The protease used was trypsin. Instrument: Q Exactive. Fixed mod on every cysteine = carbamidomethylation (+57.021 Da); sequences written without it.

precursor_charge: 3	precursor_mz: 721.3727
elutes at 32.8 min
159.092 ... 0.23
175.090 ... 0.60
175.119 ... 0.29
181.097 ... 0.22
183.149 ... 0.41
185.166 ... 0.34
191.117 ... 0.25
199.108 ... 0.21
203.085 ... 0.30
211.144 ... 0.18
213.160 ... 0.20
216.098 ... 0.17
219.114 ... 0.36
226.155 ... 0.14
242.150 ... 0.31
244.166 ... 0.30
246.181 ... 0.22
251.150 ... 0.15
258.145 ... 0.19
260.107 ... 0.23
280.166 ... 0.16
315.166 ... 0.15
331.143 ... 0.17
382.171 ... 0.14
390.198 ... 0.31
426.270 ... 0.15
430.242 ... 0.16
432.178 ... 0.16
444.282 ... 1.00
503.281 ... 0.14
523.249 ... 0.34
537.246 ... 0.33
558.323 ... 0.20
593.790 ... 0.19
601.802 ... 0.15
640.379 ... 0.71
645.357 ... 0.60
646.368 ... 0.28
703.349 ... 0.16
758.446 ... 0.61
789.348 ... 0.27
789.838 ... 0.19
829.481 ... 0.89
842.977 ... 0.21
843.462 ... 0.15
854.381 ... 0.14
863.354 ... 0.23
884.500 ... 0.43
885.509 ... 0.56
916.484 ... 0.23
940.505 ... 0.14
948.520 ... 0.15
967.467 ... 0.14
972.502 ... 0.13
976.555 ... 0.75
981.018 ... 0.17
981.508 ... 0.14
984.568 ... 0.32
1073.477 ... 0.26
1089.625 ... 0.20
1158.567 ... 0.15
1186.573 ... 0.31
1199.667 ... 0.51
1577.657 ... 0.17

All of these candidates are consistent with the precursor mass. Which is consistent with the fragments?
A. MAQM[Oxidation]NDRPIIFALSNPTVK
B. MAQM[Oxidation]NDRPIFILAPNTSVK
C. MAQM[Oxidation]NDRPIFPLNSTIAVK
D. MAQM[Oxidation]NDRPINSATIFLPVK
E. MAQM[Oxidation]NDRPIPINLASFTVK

Answer: A (MAQM[Oxidation]NDRPIIFALSNPTVK).

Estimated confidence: 99%
Labelled peaks: [(175.090, "a2"), (181.097, "PT-H2O internal"), (183.149, "PI-CO internal"), (191.117, "FA-CO internal"), (199.108, "PT internal"), (203.085, "b2"), (211.144, "PI internal"), (219.114, "FA internal"), (246.181, "y2"), (315.166, "LSN internal"), (331.143, "b3"), (426.270, "y4-H2O"), (432.178, "b7++"), (444.282, "y4"), (537.246, "b9++"), (558.323, "y5"), (593.790, "b10++"), (645.357, "y6"), (758.446, "y7"), (829.481, "y8"), (842.977, "y15++"), (863.354, "b7"), (916.484, "y16++"), (976.555, "y9"), (1073.477, "b9"), (1089.625, "y10"), (1186.573, "b10")]